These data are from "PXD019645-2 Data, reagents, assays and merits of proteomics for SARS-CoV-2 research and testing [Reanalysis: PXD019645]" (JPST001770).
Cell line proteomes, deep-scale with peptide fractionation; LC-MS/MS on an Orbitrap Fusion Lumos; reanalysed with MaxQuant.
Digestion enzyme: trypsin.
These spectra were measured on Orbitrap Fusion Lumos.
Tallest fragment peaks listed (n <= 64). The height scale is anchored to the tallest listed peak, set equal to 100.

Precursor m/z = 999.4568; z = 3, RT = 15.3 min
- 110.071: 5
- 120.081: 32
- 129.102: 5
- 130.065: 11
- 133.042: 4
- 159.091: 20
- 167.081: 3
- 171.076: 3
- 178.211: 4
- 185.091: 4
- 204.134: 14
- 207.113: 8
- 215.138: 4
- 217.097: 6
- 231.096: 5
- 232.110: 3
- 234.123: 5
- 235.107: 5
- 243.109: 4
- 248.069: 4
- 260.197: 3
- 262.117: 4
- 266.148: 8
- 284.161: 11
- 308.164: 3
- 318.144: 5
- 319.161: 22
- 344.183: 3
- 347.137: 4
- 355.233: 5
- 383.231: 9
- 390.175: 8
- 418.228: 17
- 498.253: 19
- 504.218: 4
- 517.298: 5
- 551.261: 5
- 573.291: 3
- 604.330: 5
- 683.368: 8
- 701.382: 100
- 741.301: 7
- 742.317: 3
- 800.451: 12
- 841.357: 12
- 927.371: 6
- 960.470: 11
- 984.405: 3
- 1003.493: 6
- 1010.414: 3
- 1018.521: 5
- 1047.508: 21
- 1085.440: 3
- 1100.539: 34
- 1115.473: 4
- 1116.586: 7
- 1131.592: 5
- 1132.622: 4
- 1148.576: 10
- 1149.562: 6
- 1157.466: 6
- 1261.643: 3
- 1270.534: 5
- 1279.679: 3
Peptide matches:
- FSTGWSC(+57.02)GLHADWTELTSC(+57.02)VPSVVDGK 0.90
Modified residues: carbamidomethylation on C7 and carbamidomethylation on C19
Molecular formula: C131H194N34O43S2
Error: +0.2 ppm
Explained intensity: 65%
Measured neutral mass: 2995.349 Da
Residues the ladder does not order: F1-S2, T3-E15, L16-T17, S18-C19, G26-K27
Ions assigned:
204.134  y2+ +GK
319.161  y3+ +D
418.228  y4+ +V
517.298  y5+ +V
604.330  y6+ +S
701.382  y7+ +P
800.451  y8+ +V
1047.508  y10+ +SC(+57.02)
1261.643  y12+ +LT
235.107  b2+ +FS
129.102  y1-H2O+
683.368  y7-H2O+
217.097  b2-H2O+
318.144  b3-H2O+
1115.473  b10-H2O+
207.113  a2+
167.081  internal-PS-H2O
185.091  internal-PS
215.138  internal-LT
231.096  internal-TE
248.069  internal-SC(+57.02)
266.148  internal-VPS-H2O
284.161  internal-VPS
344.183  internal-TEL
347.137  internal-SC(+57.02)V
383.231  internal-VPSV
498.253  internal-PSVVD
110.071  imm H
120.081  imm F
133.042  imm C(cam)
159.091  imm W